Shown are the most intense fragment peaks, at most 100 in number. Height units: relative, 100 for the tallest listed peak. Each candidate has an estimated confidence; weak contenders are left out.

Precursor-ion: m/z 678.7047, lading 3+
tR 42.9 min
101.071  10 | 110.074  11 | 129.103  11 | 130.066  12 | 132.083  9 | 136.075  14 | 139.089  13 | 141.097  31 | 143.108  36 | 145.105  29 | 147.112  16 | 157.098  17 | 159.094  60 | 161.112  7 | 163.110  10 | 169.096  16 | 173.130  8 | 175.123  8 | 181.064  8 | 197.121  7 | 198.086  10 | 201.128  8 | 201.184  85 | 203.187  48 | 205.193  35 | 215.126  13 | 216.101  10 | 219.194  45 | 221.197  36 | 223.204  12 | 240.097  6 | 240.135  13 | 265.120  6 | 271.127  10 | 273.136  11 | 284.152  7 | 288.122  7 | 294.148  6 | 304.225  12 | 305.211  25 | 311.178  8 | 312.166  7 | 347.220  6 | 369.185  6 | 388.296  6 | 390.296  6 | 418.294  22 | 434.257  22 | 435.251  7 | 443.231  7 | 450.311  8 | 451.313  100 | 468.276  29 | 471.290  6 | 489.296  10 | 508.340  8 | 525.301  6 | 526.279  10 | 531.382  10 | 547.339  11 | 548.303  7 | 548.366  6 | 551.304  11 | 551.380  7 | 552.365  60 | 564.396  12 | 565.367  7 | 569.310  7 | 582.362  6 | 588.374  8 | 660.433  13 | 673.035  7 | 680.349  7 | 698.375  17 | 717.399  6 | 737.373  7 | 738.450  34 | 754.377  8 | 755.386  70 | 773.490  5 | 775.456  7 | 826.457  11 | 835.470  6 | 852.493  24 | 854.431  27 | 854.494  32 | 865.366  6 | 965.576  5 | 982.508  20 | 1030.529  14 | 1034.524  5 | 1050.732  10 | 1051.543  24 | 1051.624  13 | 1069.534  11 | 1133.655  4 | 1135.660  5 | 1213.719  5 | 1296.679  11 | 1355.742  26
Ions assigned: y1 +K(+304.21) at 451.313; y2 +T at 552.365; y3 +W at 738.450; y4 +N at 852.493; y5 +L at 965.576; b1 +(+304.21)-Y at 468.276; b3 +TE at 698.375; b4 +G at 755.386; b6 +VQ at 982.508; b7 +S at 1069.534; b9 +LN at 1296.679; y4-NH3 at 835.470; b2-H2O at 551.304; b3-H2O at 680.349; b4-H2O at 737.373; b7-H2O at 1051.543; precursor-NH3+++ at 673.035; TEG internal at 288.122; imm(Q) at 101.071; imm(Y) at 136.075; imm(W) at 159.094; whole tag at 305.211
Rank 1: (+304.21)-YTEGVQSLNWTK(+304.21) (very high)
Modified residues: an iTRAQ 8-plex tag on the N-terminus and an iTRAQ 8-plex tag on K12 | Intensity explained: 35% | Backbone bonds with an ion: 9 of 11 | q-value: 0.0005 | Neutral mass: 2033.092 Da | Stretches of unproven order: T2-E3, V5-Q6

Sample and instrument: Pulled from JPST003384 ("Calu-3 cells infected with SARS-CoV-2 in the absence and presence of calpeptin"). Sample source (organism): Homo sapiens. Experimental condition: strain: Calu-3; material: cells. Proteins were subjected to digestion with trypsin. Run on TripleTOF 5600.